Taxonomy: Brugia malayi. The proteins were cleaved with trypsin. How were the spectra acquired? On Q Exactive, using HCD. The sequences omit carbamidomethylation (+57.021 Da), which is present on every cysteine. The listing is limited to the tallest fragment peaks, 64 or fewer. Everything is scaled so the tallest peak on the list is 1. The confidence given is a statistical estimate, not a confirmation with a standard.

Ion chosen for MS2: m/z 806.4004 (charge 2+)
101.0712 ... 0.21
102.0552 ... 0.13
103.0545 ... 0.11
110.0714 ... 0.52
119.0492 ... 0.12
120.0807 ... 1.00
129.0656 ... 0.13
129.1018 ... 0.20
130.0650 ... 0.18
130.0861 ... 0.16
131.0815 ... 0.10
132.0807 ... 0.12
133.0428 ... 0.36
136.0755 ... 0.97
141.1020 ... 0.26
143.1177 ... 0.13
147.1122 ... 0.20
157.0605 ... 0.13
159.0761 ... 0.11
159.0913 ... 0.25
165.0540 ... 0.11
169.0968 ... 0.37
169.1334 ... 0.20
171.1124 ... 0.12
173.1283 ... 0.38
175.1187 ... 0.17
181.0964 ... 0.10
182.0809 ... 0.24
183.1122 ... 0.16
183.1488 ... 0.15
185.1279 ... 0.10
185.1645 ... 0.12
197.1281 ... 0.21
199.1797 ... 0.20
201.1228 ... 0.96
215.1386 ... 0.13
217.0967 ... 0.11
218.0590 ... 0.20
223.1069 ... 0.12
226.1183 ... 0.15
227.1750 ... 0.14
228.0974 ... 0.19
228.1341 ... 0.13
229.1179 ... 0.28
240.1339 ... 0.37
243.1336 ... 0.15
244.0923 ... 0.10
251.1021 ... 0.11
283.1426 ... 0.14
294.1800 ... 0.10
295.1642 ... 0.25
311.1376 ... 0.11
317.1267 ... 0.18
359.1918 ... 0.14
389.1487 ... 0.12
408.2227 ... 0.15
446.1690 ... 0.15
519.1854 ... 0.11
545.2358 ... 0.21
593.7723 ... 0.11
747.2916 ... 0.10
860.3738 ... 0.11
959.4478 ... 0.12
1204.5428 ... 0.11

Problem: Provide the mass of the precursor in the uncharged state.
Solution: 1610.786 Da, from (m/z − 1.00728) × 2.

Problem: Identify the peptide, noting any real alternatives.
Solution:
- DICGVSDLVSSAIIY (prob. 99%)

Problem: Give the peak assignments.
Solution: 133.0428 = C(cam) immonium, 136.0755 = Y immonium, 182.0809 = y1, 201.1228 = a2, 229.1179 = b2, 295.1642 = y2, 317.1267 = int CGV, 359.1918 = int SSAI, 389.1487 = b3, 446.1690 = b4, 545.2358 = b5, 747.2916 = b7, 860.3738 = b8, 959.4478 = b9, 1204.5428 = b12

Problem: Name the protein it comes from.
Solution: BMA-TAG-196 (Bma-tag-196, A0A0J9XKB3), residues 453 to 467.